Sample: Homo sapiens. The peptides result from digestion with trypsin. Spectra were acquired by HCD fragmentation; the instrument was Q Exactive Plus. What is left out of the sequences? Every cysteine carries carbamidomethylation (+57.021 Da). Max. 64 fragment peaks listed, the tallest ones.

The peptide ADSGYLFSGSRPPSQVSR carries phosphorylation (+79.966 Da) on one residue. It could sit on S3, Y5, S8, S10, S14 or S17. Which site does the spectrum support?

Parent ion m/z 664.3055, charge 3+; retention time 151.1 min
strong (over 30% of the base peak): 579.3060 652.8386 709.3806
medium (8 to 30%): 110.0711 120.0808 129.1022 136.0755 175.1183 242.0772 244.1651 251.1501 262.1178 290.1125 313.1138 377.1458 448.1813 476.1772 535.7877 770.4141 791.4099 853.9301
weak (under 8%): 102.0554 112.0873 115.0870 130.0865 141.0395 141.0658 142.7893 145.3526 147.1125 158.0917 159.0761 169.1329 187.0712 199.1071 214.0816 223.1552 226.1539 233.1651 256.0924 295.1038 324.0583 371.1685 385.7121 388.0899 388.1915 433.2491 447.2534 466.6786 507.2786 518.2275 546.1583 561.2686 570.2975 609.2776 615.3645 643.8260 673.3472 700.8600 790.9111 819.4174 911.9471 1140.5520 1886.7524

S3 is the site: ADS(+79.97)GYLFSGSRPPSQVSR. There is a fit between y14++ at 790.9111 and y15++ at 819.4174 and S3, and none between y14++ at 790.9111 and y15++ at 819.4174 and Y5. Fits S3, not S8: y11++ at 579.3060, y12++ at 652.8386 and y13++ at 709.3806. S3 accounts for y11++ at 579.3060, y12++ at 652.8386 and y13++ at 709.3806, which S10 cannot do.

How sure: very strong, 99%
Fragment annotation:
175.1183  y1
770.4141  y7
385.7121  y7++
507.2786  y9++
535.7877  y10++
579.3060  y11++
652.8386  y12++
709.3806  y13++
790.9111  y14++
819.4174  y15++
187.0712  b2
158.0917  y1-NH3
570.2975  y11-H2O++
853.9301  y16-H3PO4++
256.0924  b3-H3PO4
313.1138  b4-H3PO4
476.1772  b5-H3PO4
159.0761  a2
388.0899  int(S(+79.97)GY)
388.1915  int(SGSR)
112.0873  Imm-R-NH3
120.0808  Imm-F
136.0755  Imm-Y